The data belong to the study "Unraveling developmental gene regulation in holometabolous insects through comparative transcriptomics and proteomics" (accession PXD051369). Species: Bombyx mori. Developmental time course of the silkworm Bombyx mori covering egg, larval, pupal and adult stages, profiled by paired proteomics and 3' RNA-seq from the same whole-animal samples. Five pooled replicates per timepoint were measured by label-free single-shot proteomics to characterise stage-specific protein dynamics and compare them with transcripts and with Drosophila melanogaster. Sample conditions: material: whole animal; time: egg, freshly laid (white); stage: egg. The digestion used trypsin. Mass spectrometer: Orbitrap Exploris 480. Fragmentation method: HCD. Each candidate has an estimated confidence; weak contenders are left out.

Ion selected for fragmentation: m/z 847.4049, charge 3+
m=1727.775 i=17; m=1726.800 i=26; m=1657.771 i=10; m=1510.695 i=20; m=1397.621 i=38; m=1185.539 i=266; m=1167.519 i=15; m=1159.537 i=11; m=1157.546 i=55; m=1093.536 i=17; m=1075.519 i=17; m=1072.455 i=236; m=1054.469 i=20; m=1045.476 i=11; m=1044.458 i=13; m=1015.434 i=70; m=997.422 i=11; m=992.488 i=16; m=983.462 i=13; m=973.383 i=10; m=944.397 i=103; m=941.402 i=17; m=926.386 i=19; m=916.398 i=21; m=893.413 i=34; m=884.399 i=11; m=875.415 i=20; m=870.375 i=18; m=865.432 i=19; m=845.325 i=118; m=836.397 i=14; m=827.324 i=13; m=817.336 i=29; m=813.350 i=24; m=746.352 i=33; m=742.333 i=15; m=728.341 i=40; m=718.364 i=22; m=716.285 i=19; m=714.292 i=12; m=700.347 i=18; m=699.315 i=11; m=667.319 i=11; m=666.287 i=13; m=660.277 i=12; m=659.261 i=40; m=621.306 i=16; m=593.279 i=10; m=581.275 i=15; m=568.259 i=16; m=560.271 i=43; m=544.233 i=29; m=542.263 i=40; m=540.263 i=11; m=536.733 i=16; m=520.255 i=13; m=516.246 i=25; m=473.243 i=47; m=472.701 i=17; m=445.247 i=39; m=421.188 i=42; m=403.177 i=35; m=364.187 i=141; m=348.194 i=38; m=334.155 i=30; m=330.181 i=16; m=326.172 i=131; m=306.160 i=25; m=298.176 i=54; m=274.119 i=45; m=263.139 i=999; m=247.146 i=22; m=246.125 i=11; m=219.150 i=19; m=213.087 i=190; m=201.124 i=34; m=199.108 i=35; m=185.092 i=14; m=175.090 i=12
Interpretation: MAFGHDGEVAGLPDIFSWFVTPF
How sure: 99%
Calculated mass: 2539.1882 Da | Matched intensity: 86% | Bond coverage: 13 of 22 | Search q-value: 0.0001 | From protein: Low molecular mass lipoprotein 4 (LP4, Q00801) | Location: 241-263 | Measured neutral mass: 2539.193 Da | Stretches of unproven order: M1-H5, P13-D14, S17-V20, P22-F23
Explained peaks: a(2) 175.090; internal PD-CO 185.092; internal TP 199.108; internal VT 201.124; internal PD 213.087; internal FV-CO 219.150; internal SW-CO 246.125; internal FV 247.146; y(2) 263.139; internal SW 274.119; internal VTP 298.176; internal WF-CO 306.160; internal LPD 326.172; internal IFS-H2O 330.181; internal WF 334.155; internal IFS 348.194; y(3) 364.187; internal FSW-H2O 403.177; internal FSW 421.188; y(4)-H2O 445.247; b(9)++ 472.701; internal PDIF 473.243; internal SWFV 520.255; b(11)++ 536.733; b(5) 544.233; internal PDIFS 560.271; internal FSWF 568.259; b(12)++ 593.279; b(6) 659.261; b(14)++ 699.315; b(7) 716.285; internal PDIFSW 746.352; a(8) 817.336; b(8)-H2O 827.324; b(8) 845.325; y(7)-H2O 865.432; a(9) 916.398; b(9)-H2O 926.386; b(9) 944.397; b(10)-H2O 997.422; b(10) 1015.434; a(11) 1044.458; b(11) 1072.455; a(12) 1157.546; b(12)-H2O 1167.519; b(12) 1185.539; b(14) 1397.621; b(15) 1510.695; b(16) 1657.771; b(17)-H2O 1726.800